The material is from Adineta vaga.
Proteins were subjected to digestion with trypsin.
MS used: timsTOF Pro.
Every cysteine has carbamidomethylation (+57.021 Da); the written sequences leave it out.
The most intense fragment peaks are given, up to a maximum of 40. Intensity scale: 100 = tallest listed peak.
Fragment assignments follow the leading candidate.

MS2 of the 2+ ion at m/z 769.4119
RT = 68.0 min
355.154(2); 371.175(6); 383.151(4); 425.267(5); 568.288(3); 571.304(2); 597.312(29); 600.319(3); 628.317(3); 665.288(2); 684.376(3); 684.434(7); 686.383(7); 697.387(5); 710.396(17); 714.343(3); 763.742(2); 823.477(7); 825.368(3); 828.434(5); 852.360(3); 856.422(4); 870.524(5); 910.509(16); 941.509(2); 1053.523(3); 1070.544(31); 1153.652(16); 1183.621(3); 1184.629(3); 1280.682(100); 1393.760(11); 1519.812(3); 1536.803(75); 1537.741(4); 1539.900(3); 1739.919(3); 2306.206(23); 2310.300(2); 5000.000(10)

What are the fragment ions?
425.27 [y3] | 597.31 [y5] | 710.40 [y6] | 823.48 [y7] | 910.51 [y8] | 1070.54 [y9] | 1183.62 [y10] | 1280.68 [y11] | 1393.76 [y12] | 697.39 [y12++] | 628.32 [b6] | 828.43 [b8] | 941.51 [b9] | 1053.52 [y9-NH3] | 600.32 [a6] | 371.18 [internal-PIC] | 684.38 [internal-PICSLI] | 1184.63 [y10 13C]

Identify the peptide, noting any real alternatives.
SGLPICSLIGDHLR (secure)

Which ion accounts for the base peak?
m/z 1280.682: y11, the last 11 residues (PICSLIGDHLR), charge 1+.

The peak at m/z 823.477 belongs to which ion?
The ion at m/z 823.477 is y7, corresponding to the last 7 residues (LIGDHLR), charge 1+.

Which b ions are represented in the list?
b6, b8 and b9.